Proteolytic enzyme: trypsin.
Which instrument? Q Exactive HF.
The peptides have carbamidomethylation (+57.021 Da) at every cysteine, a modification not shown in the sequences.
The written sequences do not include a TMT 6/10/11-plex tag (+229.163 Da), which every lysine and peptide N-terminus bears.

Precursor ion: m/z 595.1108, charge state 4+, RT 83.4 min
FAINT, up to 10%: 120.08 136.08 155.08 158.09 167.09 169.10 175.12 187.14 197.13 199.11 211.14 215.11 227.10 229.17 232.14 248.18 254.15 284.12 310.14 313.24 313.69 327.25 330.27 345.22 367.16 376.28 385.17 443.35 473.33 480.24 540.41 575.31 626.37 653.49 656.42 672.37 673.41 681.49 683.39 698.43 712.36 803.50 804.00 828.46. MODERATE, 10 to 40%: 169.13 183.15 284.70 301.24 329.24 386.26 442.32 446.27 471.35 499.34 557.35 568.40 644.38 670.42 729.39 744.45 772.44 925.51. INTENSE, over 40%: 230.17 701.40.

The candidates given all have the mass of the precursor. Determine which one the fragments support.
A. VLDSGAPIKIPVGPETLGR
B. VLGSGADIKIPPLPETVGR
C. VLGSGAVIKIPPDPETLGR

Answer: A

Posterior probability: 99%
Interpreted peaks: 155.08 [GP internal], 158.09 [y1-NH3], 169.10 [AP internal], 169.13 [PV-CO internal], 175.12 [y1], 183.15 [PI-CO internal], 197.13 [PV internal], 199.11 [PE-CO internal], 211.14 [PI internal], 215.11 [y2-NH3], 227.10 [PE internal], 230.17 [tag ion], 232.14 [y2], 254.15 [PVG internal], 284.12 [GPE internal], 301.24 [a1], 329.24 [b1], 345.22 [y3], 385.17 [GPET internal], 442.32 [b2], 443.35 [IK-CO internal], 446.27 [y4], 471.35 [IK internal], 480.24 [PVGPE internal], 557.35 [b3], 568.40 [PIK internal], 575.31 [y5], 626.37 [b4-H2O], 644.38 [b4], 670.42 [b9++], 672.37 [y6], 673.41 [a5], 681.49 [PIKI internal], 683.39 [b5-H2O], 698.43 [y11++], 701.40 [b5], 712.36 [y7-NH3], 729.39 [y7], 744.45 [a6], 772.44 [b6], 803.50 [y13++], 804.00 [y13++ 13C], 828.46 [y8], 925.51 [y9]